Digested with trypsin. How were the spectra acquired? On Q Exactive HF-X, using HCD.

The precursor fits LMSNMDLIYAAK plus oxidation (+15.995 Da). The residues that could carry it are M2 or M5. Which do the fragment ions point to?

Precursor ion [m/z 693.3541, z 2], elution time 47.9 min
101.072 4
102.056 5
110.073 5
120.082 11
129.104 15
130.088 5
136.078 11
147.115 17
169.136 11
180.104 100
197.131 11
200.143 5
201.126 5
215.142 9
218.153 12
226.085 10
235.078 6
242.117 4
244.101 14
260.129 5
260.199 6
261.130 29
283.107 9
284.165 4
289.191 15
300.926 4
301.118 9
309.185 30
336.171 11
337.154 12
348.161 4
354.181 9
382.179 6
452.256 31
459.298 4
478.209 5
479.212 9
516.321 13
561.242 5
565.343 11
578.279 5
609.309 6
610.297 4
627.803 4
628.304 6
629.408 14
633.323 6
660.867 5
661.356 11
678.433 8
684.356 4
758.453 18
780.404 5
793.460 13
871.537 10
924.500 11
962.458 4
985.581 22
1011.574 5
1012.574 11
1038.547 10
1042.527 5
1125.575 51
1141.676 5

Result: site M2, LM[Oxidation]SNMDLIYAAK. With the modification on M2 there is a fit to b2 at 261.130, y8 at 924.500 and y10 at 1125.575; with it on M5 there is not.

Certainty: 99%
Interpreted peaks:
m/z 129.104: y1-H2O
m/z 130.088: y1-NH3
m/z 136.078: imm. Y
m/z 147.115: y1
m/z 197.131: b2-CH4SO
m/z 200.143: y2-H2O
m/z 201.126: y2-NH3
m/z 218.153: y2
m/z 261.130: b2
m/z 284.165: b3-CH4SO
m/z 289.191: y3
m/z 348.161: b3
m/z 452.256: y4
m/z 565.343: y5
m/z 627.803: y11-H2O++
m/z 628.304: y11-H2O++ isotope
m/z 661.356: parent-CH4SO++
m/z 678.433: y6
m/z 793.460: y7
m/z 924.500: y8
m/z 1038.547: y9
m/z 1125.575: y10